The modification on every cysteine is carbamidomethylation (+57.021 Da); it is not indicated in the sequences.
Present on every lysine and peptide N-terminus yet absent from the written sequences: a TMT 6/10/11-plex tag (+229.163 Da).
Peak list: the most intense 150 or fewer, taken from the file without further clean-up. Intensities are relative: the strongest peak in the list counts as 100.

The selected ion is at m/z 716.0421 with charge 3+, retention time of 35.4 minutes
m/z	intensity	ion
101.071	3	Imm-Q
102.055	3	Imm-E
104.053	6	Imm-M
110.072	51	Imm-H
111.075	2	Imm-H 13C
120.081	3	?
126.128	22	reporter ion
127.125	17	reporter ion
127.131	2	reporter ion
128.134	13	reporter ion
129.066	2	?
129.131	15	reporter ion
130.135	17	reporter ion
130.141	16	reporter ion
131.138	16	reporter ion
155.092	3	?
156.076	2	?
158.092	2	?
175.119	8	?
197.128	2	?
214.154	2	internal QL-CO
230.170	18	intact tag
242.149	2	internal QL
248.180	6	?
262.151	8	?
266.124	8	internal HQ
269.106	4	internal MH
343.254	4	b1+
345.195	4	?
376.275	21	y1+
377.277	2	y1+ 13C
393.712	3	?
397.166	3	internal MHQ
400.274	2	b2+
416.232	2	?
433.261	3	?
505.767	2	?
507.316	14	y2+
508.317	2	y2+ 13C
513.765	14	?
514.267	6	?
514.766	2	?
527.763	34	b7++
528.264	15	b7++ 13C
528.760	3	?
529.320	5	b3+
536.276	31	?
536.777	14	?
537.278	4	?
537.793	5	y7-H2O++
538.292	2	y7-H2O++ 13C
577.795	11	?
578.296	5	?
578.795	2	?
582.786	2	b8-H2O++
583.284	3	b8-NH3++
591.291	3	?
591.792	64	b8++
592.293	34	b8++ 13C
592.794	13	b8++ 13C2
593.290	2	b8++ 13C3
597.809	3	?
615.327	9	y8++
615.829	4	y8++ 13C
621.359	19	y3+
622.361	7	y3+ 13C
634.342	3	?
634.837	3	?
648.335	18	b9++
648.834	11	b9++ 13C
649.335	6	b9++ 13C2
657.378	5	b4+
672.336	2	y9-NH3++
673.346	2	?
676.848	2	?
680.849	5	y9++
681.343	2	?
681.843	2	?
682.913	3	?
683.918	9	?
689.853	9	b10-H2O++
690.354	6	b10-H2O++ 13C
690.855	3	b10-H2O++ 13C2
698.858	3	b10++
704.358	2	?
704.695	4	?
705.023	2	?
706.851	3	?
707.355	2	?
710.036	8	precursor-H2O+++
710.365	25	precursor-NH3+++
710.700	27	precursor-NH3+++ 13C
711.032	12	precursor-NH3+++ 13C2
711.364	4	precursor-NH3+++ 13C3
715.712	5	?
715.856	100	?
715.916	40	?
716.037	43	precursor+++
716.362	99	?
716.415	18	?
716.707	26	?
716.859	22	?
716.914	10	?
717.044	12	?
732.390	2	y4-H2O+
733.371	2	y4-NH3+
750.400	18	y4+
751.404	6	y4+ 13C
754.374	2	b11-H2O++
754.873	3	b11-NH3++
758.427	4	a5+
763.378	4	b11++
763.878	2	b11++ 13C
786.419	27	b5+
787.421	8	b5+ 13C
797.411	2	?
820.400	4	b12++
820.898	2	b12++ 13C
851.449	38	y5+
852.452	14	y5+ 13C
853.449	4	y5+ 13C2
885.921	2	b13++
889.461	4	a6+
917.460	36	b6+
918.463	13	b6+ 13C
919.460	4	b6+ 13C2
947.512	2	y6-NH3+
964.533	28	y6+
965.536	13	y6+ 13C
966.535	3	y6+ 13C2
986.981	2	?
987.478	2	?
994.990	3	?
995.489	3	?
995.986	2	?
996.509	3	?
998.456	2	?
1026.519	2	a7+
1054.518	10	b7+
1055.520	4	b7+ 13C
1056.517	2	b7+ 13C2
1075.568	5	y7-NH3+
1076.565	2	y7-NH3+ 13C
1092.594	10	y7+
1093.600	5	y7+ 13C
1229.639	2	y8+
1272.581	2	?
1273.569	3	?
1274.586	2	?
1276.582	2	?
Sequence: LGEQEMHQLTENMK
Match confidence: near certain
Lower-ranked matches: -
Modified residues: only the fixed ones
Elemental formula: C85[13C]8H154N22[15N]2O29S2
Stretches of unproven order: none

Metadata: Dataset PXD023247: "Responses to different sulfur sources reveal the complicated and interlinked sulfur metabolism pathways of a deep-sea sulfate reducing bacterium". Organism(s): Oceanidesulfovibrio marinus. The sample: run type: fraction series; strain: CS1; material: cells. Digestion enzyme: trypsin. Note that the data were acquired on Q Exactive Plus with HCD fragmentation.